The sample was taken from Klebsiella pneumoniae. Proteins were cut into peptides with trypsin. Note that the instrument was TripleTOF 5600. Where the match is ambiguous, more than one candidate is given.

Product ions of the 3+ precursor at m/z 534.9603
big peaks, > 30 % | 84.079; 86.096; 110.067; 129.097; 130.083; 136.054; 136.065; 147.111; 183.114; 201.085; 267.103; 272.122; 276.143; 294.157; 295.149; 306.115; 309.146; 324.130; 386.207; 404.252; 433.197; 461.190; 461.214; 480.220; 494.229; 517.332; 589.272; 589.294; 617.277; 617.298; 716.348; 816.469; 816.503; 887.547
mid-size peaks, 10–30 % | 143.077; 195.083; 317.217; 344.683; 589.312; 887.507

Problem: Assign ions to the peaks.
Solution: 147.111 (y(1) +K) | 317.217 (y(3) +GL) | 404.252 (y(4) +S) | 517.332 (y(5) +I) | 816.469 (y(8) +AEV) | 887.507 (y(9) +A) | 294.157 (b(3) +GVH) | 480.220 (b(5) +EG) | 617.277 (b(6) +H) | 309.146 (b(6)²⁺) | 716.348 (b(7) +V) | 494.229 (b(10)²⁺ +AAE) | 276.143 (b(3)-H2O) | 272.122 (int(AAE)) | 324.130 (int(HEG)) | 461.190 (int(HEGH)) | 86.096 (immonium L/I)

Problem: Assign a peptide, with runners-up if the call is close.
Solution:
1. GVHEGHVAAEVISGLK, probability 99%